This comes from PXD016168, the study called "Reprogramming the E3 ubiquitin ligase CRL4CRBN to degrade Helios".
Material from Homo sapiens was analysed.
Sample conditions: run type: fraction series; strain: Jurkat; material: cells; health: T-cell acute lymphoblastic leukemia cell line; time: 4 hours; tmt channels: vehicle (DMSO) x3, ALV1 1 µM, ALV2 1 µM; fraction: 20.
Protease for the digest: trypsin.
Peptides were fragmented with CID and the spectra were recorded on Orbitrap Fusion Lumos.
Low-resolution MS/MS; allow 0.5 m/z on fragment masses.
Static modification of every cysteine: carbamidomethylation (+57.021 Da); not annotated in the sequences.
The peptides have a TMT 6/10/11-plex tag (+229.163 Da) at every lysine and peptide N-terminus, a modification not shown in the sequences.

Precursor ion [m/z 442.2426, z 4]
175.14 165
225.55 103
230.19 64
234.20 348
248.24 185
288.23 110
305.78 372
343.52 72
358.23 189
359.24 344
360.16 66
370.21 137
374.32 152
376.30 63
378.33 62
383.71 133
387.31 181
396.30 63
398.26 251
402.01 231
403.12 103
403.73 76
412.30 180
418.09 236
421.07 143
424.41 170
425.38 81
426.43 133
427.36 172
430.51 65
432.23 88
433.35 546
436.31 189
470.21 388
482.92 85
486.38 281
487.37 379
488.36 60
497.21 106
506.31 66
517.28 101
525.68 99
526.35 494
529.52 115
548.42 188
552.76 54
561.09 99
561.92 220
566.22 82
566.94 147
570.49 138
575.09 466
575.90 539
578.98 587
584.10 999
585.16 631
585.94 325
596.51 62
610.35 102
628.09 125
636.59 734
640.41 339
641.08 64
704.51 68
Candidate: QHDVRPWMQALR (prob. 99%)
Formula: C75[13C]4H125N24[15N]O19S
Precursor error: +0.2 ppm
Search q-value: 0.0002
Source protein: Serine/threonine-protein kinase SMG1 (SMG1, Q96Q15)
Protein positions: 1387-1398
Protein's organism: Homo sapiens
Precursor neutral mass: 1764.941 Da
Stretches of unproven order: P6-W7
What each peak is: y1+ = 175.14 | b2++ = 248.24 | y2+ = 288.23 | b3++ = 305.78 | b1+ = 358.23 | y3+ = 359.24 | y3+ isotope = 360.16 | b5++ = 433.35 | y4+ = 487.37 | y4+ isotope = 488.36 | y8++ = 529.52 | b7++ = 575.09 | y9++ = 578.98 | b3+ = 610.35 | y10++ = 636.59 | b8++ = 640.41 | b9++ = 704.51